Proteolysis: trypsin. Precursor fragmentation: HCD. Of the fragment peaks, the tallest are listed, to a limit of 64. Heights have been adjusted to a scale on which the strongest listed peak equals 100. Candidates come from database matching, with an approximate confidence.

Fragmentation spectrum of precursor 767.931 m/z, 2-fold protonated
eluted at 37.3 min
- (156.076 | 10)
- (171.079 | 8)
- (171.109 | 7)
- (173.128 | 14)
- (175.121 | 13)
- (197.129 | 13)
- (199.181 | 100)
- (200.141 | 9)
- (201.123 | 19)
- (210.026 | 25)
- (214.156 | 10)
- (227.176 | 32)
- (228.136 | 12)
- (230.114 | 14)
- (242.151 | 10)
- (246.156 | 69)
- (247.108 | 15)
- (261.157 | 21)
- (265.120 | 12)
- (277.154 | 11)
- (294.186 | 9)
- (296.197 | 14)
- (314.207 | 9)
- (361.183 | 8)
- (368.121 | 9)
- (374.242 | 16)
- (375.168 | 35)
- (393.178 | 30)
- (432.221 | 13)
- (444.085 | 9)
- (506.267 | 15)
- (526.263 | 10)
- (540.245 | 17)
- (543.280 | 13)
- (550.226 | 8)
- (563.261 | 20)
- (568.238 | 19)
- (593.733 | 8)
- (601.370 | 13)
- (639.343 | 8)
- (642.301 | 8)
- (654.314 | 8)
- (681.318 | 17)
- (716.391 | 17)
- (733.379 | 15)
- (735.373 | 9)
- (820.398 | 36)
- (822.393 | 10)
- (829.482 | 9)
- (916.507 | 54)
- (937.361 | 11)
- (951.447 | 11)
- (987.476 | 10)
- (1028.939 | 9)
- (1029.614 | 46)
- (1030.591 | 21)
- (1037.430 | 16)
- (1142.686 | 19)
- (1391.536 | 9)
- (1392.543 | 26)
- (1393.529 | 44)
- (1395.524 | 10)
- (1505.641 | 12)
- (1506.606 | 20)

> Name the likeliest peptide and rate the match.
1. YTQIISIDNILNK 99%

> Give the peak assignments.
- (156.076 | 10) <n/a>
- (171.079 | 8) <n/a>
- (171.109 | 7) <n/a>
- (173.128 | 14) <n/a>
- (175.121 | 13) <n/a>
- (197.129 | 13) <n/a>
- (199.181 | 100) <n/a>
- (200.141 | 9) <n/a>
- (201.123 | 19) <n/a>
- (210.026 | 25) <n/a>
- (214.156 | 10) <n/a>
- (227.176 | 32) <n/a>
- (228.136 | 12) <n/a>
- (230.114 | 14) <n/a>
- (242.151 | 10) <n/a>
- (246.156 | 69) <n/a>
- (247.108 | 15) <b2-H2O>
- (261.157 | 21) <y2>
- (265.120 | 12) <b2>
- (277.154 | 11) <n/a>
- (294.186 | 9) <n/a>
- (296.197 | 14) <internal IIS-H2O>
- (314.207 | 9) <internal IIS>
- (361.183 | 8) <n/a>
- (368.121 | 9) <n/a>
- (374.242 | 16) <y3>
- (375.168 | 35) <b3-H2O>
- (393.178 | 30) <b3>
- (432.221 | 13) <n/a>
- (444.085 | 9) <n/a>
- (506.267 | 15) <b4>
- (526.263 | 10) <n/a>
- (540.245 | 17) <n/a>
- (543.280 | 13) <n/a>
- (550.226 | 8) <n/a>
- (563.261 | 20) <n/a>
- (568.238 | 19) <n/a>
- (593.733 | 8) <n/a>
- (601.370 | 13) <y5>
- (639.343 | 8) <n/a>
- (642.301 | 8) <n/a>
- (654.314 | 8) <n/a>
- (681.318 | 17) <n/a>
- (716.391 | 17) <y6>
- (733.379 | 15) <n/a>
- (735.373 | 9) <n/a>
- (820.398 | 36) <n/a>
- (822.393 | 10) <n/a>
- (829.482 | 9) <y7>
- (916.507 | 54) <y8>
- (937.361 | 11) <n/a>
- (951.447 | 11) <n/a>
- (987.476 | 10) <n/a>
- (1028.939 | 9) <n/a>
- (1029.614 | 46) <y9>
- (1030.591 | 21) <n/a>
- (1037.430 | 16) <n/a>
- (1142.686 | 19) <y10>
- (1391.536 | 9) <n/a>
- (1392.543 | 26) <n/a>
- (1393.529 | 44) <n/a>
- (1395.524 | 10) <n/a>
- (1505.641 | 12) <n/a>
- (1506.606 | 20) <n/a>

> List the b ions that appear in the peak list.
b2, b3 and b4.

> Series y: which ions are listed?
y2, y3, y5, y6, y7, y8, y9 and y10.

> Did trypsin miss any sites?
Count: 0.